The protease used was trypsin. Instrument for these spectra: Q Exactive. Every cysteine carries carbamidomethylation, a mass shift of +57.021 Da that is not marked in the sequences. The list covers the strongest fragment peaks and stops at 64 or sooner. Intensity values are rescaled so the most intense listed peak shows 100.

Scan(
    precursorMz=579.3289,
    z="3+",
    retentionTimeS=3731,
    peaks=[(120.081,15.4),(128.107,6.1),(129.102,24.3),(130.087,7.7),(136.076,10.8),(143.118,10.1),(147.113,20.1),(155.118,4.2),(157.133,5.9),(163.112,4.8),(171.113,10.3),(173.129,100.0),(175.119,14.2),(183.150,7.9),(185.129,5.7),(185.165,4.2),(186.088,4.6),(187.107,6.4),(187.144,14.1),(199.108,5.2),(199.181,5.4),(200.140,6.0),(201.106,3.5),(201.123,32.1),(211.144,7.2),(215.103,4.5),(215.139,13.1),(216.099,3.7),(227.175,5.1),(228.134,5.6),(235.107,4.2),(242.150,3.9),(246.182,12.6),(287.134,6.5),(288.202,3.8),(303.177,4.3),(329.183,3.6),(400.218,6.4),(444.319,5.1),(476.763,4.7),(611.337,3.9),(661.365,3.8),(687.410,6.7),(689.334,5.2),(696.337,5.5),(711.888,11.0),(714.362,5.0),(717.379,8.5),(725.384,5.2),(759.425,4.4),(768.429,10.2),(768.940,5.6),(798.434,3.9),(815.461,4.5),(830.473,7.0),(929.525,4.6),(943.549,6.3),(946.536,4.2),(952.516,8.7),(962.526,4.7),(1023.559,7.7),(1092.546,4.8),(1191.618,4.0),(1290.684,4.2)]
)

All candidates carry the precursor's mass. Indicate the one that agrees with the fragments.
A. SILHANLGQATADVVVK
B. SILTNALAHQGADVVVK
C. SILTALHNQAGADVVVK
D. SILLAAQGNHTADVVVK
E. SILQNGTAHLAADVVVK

Answer: B
The counts of b and y ions that match are 7 for A, 13 for B, 9 for C, 7 for D and 7 for E.

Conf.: almost certain, 99%
Explained peaks: y(3)++ 173.129, b(2) 201.123, y(1)-H2O 129.102, y(1) 147.113, int(LT-CO) 187.144, int(LT) 215.139, y(2) 246.182, y(14)++ 711.888, y(15)++ 768.429, y(9) 952.516, y(10) 1023.559, y(1)-NH3 130.087, y(7) 687.410, int(TNA) 287.134, int(DV-CO) 187.107, int(LTNA) 400.218, int(AL-CO) 157.133, int(AL) 185.129, int(IL-CO) 199.181, int(IL) 227.175, y(4) 444.319, y(9)++ 476.763, int(NA) 186.088, int(DV) 215.103, y(8) 815.461, y(15)-H2O++ 759.425, y(8)-NH3 798.434, y(13)++ 661.365, int(TN) 216.099, int(LTN) 329.183